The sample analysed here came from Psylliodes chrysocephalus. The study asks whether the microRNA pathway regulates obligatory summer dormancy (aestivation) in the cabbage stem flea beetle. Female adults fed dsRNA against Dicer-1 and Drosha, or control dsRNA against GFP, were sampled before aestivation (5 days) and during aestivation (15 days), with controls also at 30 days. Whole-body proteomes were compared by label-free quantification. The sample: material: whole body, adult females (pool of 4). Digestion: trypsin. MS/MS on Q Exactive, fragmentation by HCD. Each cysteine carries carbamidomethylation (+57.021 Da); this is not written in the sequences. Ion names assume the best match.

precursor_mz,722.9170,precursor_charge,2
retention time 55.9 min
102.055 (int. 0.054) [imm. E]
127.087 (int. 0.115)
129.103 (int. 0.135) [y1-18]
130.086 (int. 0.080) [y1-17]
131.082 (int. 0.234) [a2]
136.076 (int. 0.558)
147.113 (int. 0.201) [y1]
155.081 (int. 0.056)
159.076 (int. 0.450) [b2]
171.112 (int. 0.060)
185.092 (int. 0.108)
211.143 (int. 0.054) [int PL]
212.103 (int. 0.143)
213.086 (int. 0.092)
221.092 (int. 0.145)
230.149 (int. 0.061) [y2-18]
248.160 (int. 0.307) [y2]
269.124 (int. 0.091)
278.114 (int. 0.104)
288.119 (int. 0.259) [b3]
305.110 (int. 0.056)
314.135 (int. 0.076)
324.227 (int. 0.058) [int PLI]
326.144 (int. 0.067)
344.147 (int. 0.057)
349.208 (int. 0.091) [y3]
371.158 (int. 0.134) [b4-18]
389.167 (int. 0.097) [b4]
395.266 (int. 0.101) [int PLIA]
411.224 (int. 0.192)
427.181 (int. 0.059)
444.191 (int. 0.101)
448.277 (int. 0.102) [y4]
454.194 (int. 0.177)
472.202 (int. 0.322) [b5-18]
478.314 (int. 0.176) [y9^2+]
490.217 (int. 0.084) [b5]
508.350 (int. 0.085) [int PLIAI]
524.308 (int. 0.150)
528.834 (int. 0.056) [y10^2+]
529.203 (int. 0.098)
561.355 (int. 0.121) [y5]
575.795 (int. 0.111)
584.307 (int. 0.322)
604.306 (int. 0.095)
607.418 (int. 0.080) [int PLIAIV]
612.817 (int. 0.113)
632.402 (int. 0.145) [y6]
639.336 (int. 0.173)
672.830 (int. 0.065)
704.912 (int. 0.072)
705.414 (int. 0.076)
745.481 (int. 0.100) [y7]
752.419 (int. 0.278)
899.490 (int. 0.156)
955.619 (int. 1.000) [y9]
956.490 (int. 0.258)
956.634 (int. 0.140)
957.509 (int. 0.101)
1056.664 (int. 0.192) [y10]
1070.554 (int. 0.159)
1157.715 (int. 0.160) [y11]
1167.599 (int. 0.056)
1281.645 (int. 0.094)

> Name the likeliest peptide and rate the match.
SAETTPLIAIVTTK
Confidence: 0.99
Apparently also in the isolation window: YGGPNGFLDLYTK (2+, m/z 722.86): b2 221.092, b3 278.114, y3 411.224, y4 524.308, y5 639.336, y6 752.419, y7 899.490, y9 1070.554, y10 1167.599, y12 1281.645